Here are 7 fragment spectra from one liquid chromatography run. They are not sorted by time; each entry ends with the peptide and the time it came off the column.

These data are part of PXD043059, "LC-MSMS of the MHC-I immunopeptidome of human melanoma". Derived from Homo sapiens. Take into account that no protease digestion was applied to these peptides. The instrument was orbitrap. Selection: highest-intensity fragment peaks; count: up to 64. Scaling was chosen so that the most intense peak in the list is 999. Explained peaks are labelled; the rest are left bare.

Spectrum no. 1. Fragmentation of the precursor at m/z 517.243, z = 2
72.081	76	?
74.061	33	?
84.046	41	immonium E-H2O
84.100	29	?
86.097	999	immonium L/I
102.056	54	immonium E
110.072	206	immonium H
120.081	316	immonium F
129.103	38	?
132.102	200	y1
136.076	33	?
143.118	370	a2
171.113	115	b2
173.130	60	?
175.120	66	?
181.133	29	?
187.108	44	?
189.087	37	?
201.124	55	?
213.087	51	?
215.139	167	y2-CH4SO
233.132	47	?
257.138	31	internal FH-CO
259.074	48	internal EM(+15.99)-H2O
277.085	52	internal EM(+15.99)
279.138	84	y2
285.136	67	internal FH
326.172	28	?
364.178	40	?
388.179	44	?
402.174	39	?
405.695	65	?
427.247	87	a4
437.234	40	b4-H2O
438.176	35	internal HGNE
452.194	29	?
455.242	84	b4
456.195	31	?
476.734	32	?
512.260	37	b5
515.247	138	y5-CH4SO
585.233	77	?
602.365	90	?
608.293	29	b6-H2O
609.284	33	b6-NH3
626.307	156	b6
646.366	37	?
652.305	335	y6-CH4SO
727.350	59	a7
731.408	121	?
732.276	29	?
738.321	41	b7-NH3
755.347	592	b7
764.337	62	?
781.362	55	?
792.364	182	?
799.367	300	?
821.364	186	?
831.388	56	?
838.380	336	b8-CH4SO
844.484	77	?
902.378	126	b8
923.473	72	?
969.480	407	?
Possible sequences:
1) GLFHGNEM(+15.99)L (high)
RT: 57.9 min

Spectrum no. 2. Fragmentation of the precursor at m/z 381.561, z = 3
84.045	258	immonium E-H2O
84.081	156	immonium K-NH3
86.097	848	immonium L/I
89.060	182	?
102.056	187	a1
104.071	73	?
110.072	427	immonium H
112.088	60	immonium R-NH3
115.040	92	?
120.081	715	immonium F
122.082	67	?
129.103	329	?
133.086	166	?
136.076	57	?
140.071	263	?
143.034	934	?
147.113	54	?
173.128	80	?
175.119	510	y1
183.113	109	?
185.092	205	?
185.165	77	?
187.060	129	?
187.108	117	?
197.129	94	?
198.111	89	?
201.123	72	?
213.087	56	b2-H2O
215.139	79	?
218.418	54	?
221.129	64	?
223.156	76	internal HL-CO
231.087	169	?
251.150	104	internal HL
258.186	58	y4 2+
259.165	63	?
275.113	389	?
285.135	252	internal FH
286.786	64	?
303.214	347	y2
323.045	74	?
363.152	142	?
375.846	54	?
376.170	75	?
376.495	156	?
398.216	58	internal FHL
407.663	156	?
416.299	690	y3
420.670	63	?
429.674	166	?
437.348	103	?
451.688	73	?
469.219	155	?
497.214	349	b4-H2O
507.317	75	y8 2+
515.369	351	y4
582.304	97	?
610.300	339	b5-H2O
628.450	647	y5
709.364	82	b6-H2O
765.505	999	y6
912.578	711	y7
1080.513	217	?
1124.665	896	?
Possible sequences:
1) ETFHLVLKR (high)
RT: 50.3 min

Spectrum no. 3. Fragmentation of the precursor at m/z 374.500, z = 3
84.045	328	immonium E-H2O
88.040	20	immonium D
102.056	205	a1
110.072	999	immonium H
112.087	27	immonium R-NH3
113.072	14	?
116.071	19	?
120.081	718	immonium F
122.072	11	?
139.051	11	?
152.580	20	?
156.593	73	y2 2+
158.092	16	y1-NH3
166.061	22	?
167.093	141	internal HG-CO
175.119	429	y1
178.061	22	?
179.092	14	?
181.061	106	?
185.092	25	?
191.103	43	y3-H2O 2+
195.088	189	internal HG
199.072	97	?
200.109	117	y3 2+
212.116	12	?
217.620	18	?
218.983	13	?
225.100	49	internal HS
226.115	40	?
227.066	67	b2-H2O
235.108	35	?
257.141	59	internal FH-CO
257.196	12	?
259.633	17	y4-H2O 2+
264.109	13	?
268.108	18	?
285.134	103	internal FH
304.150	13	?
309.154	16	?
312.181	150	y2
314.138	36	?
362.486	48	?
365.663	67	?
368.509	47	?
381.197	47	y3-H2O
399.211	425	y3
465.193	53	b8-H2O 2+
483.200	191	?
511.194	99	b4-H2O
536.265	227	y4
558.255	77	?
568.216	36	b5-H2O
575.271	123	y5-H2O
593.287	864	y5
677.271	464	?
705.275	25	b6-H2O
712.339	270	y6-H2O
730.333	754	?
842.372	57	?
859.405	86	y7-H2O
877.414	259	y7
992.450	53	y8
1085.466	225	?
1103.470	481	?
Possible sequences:
1) EDFHGHSHR (high)
RT: 10.6 min

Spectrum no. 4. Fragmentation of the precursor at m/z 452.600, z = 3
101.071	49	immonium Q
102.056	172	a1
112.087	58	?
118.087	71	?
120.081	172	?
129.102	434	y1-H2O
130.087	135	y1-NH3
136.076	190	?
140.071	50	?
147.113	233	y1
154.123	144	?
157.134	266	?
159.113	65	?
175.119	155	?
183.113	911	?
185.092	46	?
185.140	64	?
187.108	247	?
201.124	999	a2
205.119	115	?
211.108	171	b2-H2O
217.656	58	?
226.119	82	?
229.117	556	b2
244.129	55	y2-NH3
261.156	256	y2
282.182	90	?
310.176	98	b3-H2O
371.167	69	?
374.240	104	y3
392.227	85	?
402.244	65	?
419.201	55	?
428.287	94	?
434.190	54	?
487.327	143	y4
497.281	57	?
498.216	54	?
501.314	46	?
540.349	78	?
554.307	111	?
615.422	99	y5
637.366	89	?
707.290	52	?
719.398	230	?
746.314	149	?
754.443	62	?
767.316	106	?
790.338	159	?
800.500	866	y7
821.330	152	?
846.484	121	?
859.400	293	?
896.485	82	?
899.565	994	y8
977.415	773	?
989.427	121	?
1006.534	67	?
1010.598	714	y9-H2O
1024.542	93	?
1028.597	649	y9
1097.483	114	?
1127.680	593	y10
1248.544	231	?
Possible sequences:
1) EVVEVGQKLINK (high)
RT: 50.7 min

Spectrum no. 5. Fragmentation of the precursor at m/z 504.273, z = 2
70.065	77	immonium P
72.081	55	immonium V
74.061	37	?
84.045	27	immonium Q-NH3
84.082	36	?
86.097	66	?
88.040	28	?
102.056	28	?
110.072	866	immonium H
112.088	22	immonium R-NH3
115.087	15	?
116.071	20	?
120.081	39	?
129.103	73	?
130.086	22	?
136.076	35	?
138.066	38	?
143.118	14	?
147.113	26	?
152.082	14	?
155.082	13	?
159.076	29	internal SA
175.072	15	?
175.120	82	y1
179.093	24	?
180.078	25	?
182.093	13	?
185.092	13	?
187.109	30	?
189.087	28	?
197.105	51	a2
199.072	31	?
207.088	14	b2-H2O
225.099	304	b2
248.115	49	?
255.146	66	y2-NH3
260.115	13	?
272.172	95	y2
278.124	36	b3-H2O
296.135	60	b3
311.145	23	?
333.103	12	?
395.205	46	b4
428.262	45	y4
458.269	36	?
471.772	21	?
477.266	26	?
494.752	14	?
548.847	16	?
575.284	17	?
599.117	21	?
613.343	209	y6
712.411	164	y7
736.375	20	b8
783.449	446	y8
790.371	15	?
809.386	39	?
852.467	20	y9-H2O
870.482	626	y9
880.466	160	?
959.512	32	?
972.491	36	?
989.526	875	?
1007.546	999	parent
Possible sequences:
1) HSAVGQGVPR (high)
RT: 23.0 min

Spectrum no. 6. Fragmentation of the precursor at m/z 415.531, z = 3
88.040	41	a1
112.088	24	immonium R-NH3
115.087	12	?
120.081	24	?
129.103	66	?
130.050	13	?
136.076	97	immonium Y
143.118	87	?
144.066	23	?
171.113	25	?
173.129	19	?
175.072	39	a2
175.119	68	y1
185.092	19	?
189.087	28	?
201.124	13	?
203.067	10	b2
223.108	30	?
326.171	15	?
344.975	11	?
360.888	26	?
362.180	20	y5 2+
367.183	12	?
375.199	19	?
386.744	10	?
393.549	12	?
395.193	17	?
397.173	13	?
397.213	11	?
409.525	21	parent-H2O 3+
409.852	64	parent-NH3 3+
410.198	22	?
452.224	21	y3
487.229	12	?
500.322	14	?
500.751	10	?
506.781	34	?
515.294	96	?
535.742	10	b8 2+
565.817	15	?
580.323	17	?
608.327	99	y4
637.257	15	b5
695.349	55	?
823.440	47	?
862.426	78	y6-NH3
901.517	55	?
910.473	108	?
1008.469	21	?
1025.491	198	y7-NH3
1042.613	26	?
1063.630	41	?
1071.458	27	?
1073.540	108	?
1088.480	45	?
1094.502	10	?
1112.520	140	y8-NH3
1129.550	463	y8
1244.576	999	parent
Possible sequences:
1) DSYRDRYNR (high)
RT: 18.2 min

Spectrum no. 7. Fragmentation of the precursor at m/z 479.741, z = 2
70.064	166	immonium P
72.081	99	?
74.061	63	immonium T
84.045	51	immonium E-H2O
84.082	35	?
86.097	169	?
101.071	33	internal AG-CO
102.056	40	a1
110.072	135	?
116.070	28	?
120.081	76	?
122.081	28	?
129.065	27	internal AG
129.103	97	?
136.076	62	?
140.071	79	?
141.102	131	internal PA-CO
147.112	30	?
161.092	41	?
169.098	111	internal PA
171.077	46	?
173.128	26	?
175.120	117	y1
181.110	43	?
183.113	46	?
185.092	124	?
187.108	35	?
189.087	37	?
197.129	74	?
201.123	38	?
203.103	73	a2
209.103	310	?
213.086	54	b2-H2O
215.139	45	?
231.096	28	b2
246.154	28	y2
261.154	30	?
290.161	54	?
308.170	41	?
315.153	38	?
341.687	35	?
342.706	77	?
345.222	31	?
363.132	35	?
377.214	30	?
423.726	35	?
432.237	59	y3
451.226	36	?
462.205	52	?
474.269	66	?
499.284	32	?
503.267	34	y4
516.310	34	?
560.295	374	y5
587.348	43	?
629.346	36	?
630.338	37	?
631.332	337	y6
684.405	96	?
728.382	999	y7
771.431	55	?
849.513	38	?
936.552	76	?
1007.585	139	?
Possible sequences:
1) ETPAGAWAR (high)
RT: 41.2 min